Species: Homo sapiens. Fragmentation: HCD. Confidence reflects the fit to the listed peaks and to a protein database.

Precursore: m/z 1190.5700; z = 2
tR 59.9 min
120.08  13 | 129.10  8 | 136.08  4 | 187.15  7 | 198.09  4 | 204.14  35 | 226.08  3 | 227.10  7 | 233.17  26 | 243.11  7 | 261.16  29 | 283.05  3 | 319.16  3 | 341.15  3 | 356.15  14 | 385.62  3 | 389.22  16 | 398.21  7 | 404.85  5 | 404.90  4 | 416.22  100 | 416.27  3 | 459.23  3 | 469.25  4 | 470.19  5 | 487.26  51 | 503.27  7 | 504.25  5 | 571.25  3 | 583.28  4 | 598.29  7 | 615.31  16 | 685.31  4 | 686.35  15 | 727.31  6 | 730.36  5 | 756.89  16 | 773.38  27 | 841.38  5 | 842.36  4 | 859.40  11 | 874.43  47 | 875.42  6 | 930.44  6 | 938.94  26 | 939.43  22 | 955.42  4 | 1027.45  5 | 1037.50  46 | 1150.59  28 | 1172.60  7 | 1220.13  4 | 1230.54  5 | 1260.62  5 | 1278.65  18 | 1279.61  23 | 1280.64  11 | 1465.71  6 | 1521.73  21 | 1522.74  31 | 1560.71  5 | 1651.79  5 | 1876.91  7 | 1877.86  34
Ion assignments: 416.22 y4 | 487.26 y5 | 874.43 y9 | 1037.50 y10 | 204.14 y2 | 1877.86 y17 | 1522.74 y14 | 261.16 b2 | 1150.59 y11 | 773.38 y8 | 233.17 a2 | 1279.61 y12 | 939.43 y17^2+ | 615.31 y6 | 389.22 b3 | 686.35 y7 | 356.15 internal-PEE | 120.08 imm. F | 129.10 y1-H2O | 243.11 internal-QN | 503.27 b4 | 598.29 y6-NH3 | 227.10 internal-PE | 398.21 y4-H2O | 1465.71 y13 | 930.44 y17-H2O^2+ | 1651.79 y15 | 841.38 b7-NH3 | 1230.54 b10 | 470.19 internal-NPEE | 469.25 y5-H2O | 136.08 imm. Y | 319.16 y3 | 341.15 internal-NPE
Proposed sequence: LFQNPEEGWQ[+0.9840]LYTSAQAPDGK [leaning]; or LFQN[+0.9840]PEEGWQLYTSAQAPDGK [doubtful]
The peaks do not settle the modification site.
From protein: Noelin-2 (OLFM2, O95897)
Residues: 23-43